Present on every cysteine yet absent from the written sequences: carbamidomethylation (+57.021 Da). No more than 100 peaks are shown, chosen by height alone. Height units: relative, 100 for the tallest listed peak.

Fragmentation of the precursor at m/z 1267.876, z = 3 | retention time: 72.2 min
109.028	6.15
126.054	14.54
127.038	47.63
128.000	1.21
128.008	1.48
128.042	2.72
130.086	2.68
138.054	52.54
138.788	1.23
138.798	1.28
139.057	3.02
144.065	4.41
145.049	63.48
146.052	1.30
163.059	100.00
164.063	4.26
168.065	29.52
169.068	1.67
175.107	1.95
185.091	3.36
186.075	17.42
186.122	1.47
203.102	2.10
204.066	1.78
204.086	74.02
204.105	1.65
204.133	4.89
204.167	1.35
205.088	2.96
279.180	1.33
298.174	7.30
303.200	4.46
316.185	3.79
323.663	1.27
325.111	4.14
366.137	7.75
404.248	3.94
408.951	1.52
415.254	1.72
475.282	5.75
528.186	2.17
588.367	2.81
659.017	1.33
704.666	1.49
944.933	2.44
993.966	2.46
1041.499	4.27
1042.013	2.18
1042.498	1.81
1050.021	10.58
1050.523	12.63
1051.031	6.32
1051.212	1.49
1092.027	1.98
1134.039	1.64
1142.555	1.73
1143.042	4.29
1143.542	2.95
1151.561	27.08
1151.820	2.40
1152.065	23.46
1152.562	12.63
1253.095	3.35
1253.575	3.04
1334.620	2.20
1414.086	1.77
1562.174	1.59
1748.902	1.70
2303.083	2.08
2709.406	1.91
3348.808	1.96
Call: TTLVDNNTWNNTHIATVGK, carrying an N-glycan of composition HexNAc2Hex8 (+1702.581 Da) at an undetermined site [very likely]
Fragment matches: 204.086 -> oxonium HexNAc, 138.054 -> oxonium HexNAc fragment, 168.065 -> oxonium HexNAc-2H2O, 1151.561 -> Y1(2+), 1152.065 -> Y1(2+)+i, 186.075 -> oxonium HexNAc-H2O, 1050.523 -> Y0(2+)+i, 1152.562 -> Y1(2+)+2i, 1050.021 -> Y0(2+), 366.137 -> oxonium HexHexNAc, 298.174 -> b3-18, 1051.031 -> Y0(2+)+2i, 475.282 -> y5, 204.133 -> y2, 303.200 -> y3, 144.065 -> oxonium HexNAc fragment, 404.248 -> y4, 316.185 -> b3, 185.091 -> b2-18, 1253.095 -> Y2(2+), 139.057 -> oxonium HexNAc fragment+i, 588.367 -> y6, 130.086 -> y1-17, 528.186 -> oxonium Hex2HexNAc, 203.102 -> b2, 175.107 -> a2, 415.254 -> b4, 169.068 -> oxonium HexNAc-2H2O+i, 186.122 -> y2-18

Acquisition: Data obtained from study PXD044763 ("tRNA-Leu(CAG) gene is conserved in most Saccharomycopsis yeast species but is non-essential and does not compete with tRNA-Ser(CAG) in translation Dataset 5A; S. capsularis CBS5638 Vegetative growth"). The sample derives from Saccharomycopsis capsularis. Sample details: strain: CBS5638; material: cells; time: 3 days (vegetative growth); medium: YPD agar. The protease used was trypsin. Measured on Q Exactive (HCD).